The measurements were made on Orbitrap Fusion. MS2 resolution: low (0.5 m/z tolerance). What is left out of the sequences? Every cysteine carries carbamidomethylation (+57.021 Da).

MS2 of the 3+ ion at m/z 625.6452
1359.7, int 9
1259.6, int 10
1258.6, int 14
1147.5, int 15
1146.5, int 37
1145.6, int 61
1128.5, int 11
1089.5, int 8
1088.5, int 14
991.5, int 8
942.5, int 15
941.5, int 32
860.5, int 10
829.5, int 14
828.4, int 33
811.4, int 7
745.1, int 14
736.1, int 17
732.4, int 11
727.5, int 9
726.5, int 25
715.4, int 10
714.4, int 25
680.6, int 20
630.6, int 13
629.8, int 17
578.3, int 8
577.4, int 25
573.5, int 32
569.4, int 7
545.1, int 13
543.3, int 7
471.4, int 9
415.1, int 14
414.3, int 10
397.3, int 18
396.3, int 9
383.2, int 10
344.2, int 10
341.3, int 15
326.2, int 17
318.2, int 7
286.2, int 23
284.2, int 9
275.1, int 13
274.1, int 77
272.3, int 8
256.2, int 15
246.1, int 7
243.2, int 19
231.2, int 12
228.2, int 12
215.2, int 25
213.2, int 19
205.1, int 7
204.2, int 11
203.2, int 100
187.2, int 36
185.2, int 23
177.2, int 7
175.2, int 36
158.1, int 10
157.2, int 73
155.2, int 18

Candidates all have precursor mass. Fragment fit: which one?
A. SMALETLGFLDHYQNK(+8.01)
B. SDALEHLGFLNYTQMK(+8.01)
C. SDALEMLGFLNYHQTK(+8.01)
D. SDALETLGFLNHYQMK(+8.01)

D, i.e. SDALETLGFLNHYQMK(+8.01). A count of matched b and y ions gives 4 for A, 11 for B, 8 for C and 20 for D.

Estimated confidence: confident
Marked peaks:
155.2 y1
175.2 a2
203.2 b2
246.1 a3
256.2 b3-H2O
274.1 b3
286.2 y2
396.3 y3-H2O
397.3 y3-NH3
414.3 y3
471.4 y7++
545.1 y8++
573.5 y9++
577.4 y4
578.3 y4 M+1
629.8 y10++
680.6 y11++
714.4 y5
715.4 y5 M+1
736.1 y12-H2O++
745.1 y12++
811.4 y6-NH3
828.4 y6
829.5 y6 M+1
941.5 y7
942.5 y7 M+1
1088.5 y8
1089.5 y8 M+1
1145.6 y9
1146.5 y9 M+1
1258.6 y10
1259.6 y10 M+1
1359.7 y11